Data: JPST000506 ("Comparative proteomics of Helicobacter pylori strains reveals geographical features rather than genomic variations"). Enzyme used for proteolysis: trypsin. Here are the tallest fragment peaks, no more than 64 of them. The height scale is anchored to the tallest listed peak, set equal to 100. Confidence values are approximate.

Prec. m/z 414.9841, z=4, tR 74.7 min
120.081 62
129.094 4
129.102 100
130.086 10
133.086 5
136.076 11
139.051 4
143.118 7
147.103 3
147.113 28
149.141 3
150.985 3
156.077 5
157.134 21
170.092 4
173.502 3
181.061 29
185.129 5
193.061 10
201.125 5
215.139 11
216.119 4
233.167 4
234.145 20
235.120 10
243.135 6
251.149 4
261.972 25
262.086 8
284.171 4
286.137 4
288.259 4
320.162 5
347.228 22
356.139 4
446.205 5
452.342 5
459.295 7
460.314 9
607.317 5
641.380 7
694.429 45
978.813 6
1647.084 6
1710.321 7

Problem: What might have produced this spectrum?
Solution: NM(ox)ALELFKPHLLSK
Confidence in the match: secure, 99%

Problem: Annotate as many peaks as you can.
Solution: 120.081 (immonium F) | 129.102 (y1-H2O) | 130.086 (y1-NH3) | 147.113 (y1) | 234.145 (y2) | 262.086 (b2) | 347.228 (y3) | 446.205 (b4) | 460.314 (y4) | 694.429 (y6)

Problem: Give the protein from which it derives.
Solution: Bifunctional DNA-directed RNA polymerase subunit beta-beta' (rpoBC, O25806, Helicobacter pylori), residues 1760 to 1773.

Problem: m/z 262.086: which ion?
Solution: Assignment for m/z 262.086: b2, i.e. the first 2 residues (NM), charge 1+.

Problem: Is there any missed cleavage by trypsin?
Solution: Zero.

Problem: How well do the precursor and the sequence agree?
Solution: Compared with the calculated m/z (414.9840), the error amounts to +0.2 ppm.